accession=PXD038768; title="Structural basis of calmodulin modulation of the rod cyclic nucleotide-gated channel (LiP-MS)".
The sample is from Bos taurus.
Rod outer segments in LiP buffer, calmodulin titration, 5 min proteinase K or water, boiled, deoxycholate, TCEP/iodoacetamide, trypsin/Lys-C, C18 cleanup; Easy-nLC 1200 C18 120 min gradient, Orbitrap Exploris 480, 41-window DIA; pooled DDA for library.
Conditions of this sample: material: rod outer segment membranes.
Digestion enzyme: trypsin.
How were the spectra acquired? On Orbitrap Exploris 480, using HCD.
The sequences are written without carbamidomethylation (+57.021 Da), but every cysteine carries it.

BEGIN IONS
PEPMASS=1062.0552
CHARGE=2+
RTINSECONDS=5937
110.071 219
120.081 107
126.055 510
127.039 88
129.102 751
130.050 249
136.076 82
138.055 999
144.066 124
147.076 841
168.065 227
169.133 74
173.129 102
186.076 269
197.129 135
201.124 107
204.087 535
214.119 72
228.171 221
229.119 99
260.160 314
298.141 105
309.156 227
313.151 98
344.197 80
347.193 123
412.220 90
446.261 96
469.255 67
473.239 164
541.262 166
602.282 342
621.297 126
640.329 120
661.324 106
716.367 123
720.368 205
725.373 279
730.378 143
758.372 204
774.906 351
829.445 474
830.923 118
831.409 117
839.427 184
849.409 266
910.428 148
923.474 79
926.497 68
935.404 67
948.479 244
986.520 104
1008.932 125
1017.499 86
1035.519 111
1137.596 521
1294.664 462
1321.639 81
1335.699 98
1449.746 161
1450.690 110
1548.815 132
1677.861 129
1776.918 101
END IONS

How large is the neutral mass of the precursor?
2122.096 Da, from (m/z − 1.00728) × 2.

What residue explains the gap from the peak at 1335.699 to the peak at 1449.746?
Spacing 114.047 -> asparagine (N), residue mass 114.043.

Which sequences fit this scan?
VKPVFEEPPNPTNVEVSLQ
Probability: 99%
Alternatives: none

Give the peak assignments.
120.081 [imm(F)]; 130.050 [y1-NH3]; 147.076 [y1]; 169.133 [int. PV-CO]; 173.129 [int. SL-CO]; 197.129 [int. PV]; 201.124 [int. SL]; 214.119 [int. NV]; 228.171 [b2]; 229.119 [int. VE]; 260.160 [y2]; 309.156 [int. PPN]; 313.151 [int. NPT]; 344.197 [int. PVF]; 347.193 [y3]; 412.220 [int. PTNV]; 446.261 [y4]; 473.239 [int. PVFE]; 541.262 [int. PTNVE]; 602.282 [int. PVFEE]; 621.297 [int. PPNPTN]; 640.329 [int. PTNVEV]; 716.367 [b13-H2O^2+]; 725.373 [b13^2+]; 774.906 [b14^2+]; 829.445 [b7]; 839.427 [b15^2+]; 923.474 [b17-H2O^2+]; 926.497 [b8]; 986.520 [y9]; 1137.596 [b10]; 1294.664 [y12]; 1335.699 [b12]; 1449.746 [b13]; 1548.815 [b14]; 1677.861 [b15]; 1776.918 [b16]